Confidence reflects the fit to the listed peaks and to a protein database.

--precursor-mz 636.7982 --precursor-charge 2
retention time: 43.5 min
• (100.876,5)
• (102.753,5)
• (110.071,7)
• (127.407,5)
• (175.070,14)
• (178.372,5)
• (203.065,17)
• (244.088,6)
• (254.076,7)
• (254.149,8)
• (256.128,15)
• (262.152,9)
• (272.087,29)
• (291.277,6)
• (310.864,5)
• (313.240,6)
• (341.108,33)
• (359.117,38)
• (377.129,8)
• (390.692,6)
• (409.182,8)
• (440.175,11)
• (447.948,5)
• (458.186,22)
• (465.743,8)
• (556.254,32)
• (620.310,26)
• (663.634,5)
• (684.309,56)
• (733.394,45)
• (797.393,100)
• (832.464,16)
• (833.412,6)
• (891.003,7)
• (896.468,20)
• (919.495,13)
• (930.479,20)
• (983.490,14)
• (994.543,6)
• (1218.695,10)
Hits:
1) DSSSVIQFM[+15.9949]SR [firm]
Modified residues: oxidation on M9
Chemical formula: C52H85N15O20S
Calculated mass: 1271.5816 Da
Mass error: +0.2 ppm
Observed mass: 1271.582 Da
Order taken from the database: D1-S2, S10-R11
Fragment annotation:
a2: 175.070
b2: 203.065
y2: 262.152
b3-H2O: 272.087
b4-H2O: 359.117
b4: 377.129
y6-NH3^2+: 390.692
y3: 409.182
b5-H2O: 458.186
y4: 556.254
y5-CH4SO: 620.310
y5: 684.309
y6-CH4SO: 733.394
y6: 797.393
y7-CH4SO: 832.464
y7: 896.468
y8-CH4SO: 919.495
y8: 983.490

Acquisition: Species of origin: Homo sapiens. The peptides come from proteins digested with trypsin. Ions fragmented via HCD.